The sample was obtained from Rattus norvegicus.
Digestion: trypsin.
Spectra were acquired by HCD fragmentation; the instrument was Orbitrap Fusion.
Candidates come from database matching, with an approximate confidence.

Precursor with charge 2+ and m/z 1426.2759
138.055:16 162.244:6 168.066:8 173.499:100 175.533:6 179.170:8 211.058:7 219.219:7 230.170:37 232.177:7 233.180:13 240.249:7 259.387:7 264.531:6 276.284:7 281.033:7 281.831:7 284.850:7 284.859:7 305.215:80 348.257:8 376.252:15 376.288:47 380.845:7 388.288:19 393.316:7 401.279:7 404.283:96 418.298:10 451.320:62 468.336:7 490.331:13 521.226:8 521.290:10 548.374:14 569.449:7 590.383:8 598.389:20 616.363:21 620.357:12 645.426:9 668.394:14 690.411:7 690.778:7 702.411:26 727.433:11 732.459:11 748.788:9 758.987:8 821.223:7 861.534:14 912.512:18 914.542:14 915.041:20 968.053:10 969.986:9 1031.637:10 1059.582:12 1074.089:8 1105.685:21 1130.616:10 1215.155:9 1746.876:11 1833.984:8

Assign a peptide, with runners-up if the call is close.
1) (tmtpro)-VPDGK(tmtpro)PENEFAFNAEFK(tmtpro) [very high]

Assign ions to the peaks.
cleaved tag 305.215
a1 376.288
b1 404.283
y1 451.320
y2 598.389
b3 616.363
internal PDGK(tmtpro) 702.411
y3 727.433
y5 912.512
y6 1059.582
b5 1105.685
y7 1130.616
y12 1746.876

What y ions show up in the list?
y1, y2, y3, y5, y6, y7 and y12.

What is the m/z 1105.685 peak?
The peak at m/z 1105.685 comes from b5, that is, the first 5 residues (VPDGK), charge 1+.

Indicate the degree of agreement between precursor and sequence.
Theoretical m/z = 1426.2760, thus error = 0.0 ppm.

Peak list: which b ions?
b1, b3 and b5.